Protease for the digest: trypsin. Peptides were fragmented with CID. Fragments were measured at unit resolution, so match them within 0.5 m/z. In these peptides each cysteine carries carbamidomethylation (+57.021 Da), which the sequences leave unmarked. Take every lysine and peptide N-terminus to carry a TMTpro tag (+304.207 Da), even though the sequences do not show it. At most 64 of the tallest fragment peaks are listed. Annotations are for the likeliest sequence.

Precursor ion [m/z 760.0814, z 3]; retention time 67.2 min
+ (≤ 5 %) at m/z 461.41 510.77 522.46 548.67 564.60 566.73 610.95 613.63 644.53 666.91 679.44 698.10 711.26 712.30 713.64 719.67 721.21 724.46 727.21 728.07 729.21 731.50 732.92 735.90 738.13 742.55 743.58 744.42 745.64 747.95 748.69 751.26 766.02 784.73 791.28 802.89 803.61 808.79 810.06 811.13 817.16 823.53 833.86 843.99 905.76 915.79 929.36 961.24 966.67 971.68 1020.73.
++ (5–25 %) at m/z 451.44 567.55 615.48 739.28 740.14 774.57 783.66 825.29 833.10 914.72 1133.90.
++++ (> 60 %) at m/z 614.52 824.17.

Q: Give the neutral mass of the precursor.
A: (m/z − 1.00728) × 3 = 2277.222 Da.

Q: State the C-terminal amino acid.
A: Lysine [K].

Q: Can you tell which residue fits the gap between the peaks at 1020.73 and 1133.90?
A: The peaks are 113.17 apart, matching leucine or isoleucine (L/I) with residue mass 113.08.

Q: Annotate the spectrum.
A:
- 451.44: y1
- 567.55: b8^2
- 610.95: b9^2
- 614.52: y2
- 615.48: y2 iso1
- 713.64: y3
- 774.57: b5
- 783.66: b12^2
- 824.17: b13-18^2
- 833.10: b13^2
- 914.72: b14^2
- 1020.73: b7
- 1133.90: b8

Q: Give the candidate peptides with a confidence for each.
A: ANLNGM(+15.99)VISEDTVYK
Est. probability: 0.99

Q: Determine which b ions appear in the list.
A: b5, b7, b8, b9, b12, b13 and b14.

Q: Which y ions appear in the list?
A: y1, y2 and y3.